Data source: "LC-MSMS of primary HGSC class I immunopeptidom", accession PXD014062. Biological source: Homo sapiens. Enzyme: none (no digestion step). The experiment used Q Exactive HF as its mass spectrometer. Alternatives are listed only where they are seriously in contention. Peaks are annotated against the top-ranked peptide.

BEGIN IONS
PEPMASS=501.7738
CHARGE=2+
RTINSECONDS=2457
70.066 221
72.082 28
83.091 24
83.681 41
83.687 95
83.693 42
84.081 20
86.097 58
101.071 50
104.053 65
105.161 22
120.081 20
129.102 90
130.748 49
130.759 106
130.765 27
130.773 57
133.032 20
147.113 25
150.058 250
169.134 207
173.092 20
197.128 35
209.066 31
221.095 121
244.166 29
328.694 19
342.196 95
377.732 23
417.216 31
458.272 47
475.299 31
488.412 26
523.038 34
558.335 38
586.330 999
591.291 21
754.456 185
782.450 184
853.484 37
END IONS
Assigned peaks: 150.058 is y1 | 221.095 is y2 | 417.216 is y4 | 458.272 is b4 | 586.330 is b5 | 342.196 is b6^2 | 782.450 is b7 | 853.484 is b8 | 558.335 is a5 | 754.456 is a7 | 169.134 is int. PV-28 | 197.128 is int. PV | 70.066 is imm(P) | 72.082 is imm(V) | 101.071 is imm(Q) | 104.053 is imm(M)
Suggested sequence: TRTVQPVAM
Probability: 0.99
Elemental formula: C42H75N13O13S
Calculated mass: 1001.5328 Da
Mass error: +0.2 ppm
Explained intensity: 74%
Bond coverage: 5 of 8